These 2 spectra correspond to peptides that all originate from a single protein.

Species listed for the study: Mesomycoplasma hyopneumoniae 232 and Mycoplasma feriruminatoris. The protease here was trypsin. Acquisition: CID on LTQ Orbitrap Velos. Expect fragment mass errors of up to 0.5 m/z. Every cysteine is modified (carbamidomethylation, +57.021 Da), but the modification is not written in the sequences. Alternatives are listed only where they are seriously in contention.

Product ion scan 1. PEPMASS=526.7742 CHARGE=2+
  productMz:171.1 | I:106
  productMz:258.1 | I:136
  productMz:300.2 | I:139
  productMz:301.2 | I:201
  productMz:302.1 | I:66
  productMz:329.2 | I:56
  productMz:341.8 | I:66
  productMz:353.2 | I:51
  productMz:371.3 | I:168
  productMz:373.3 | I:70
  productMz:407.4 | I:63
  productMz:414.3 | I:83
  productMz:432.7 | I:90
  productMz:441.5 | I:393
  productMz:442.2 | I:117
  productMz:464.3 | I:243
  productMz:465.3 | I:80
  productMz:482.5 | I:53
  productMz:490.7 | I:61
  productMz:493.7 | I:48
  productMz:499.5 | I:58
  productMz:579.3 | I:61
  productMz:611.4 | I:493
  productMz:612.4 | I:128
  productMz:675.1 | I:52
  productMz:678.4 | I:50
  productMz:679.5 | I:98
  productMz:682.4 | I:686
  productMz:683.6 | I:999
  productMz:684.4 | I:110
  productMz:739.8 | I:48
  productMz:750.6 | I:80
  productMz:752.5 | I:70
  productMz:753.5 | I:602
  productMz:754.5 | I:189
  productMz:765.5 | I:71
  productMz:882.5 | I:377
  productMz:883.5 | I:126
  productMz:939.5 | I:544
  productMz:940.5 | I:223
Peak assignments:
y3	301.2
y4	464.3
y5	611.4
y6	682.4
y6 2+	341.8
y7	753.5
y8	882.5
y9	939.5
b2	171.1
b3	300.2
b4	371.3
b5	442.2
b7	752.5
b4-H2O	353.2
a5	414.3
y4 M+1	465.3
y5 M+1	612.4
y7 M+1	754.5
y8 M+1	883.5
y9 M+1	940.5
First choice: IGEAAFYGPK
Probability: 99%

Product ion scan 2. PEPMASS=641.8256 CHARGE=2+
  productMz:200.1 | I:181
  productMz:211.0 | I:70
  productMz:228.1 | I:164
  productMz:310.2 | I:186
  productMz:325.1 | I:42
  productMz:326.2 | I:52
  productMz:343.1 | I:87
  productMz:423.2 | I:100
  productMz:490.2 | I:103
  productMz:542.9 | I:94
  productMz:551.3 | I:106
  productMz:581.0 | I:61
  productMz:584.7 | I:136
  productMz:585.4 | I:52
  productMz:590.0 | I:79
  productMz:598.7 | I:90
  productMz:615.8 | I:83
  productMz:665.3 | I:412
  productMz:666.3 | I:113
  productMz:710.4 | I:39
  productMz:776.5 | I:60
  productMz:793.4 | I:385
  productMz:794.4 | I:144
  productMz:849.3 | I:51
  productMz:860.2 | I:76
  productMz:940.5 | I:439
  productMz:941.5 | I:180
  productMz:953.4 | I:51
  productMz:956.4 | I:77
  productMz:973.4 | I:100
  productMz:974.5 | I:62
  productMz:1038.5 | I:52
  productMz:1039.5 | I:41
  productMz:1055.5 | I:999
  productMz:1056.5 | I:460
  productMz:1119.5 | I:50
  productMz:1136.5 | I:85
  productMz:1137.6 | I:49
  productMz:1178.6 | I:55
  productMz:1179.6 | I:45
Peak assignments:
y2	310.2
y3	423.2
y4	551.3
y5	665.3
y6	793.4
y7	940.5
y8	1055.5
y9 2+	584.7
b2	228.1
b3	343.1
b4	490.2
b7	860.2
b8	973.4
b9	1136.5
y6-NH3	776.5
y8-NH3	1038.5
b2-NH3	211.0
b3-H2O	325.1
b3-NH3	326.2
b8-NH3	956.4
b9-NH3	1119.5
a2	200.1
y5 M+1	666.3
y6 M+1	794.4
y7 M+1	941.5
b8 M+1	974.5
y8-NH3 M+1	1039.5
y8 M+1	1056.5
b9 M+1	1137.6
First choice: NLDFQNQIYK
Probability: 99%

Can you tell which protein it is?
Threonine--tRNA ligase (thrS, Q5ZZU9, Mesomycoplasma hyopneumoniae).

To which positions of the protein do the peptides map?
NLDFQNQIYK (79-88), IGEAAFYGPK (400-409).

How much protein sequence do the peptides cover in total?
20 of 579 residues (3%).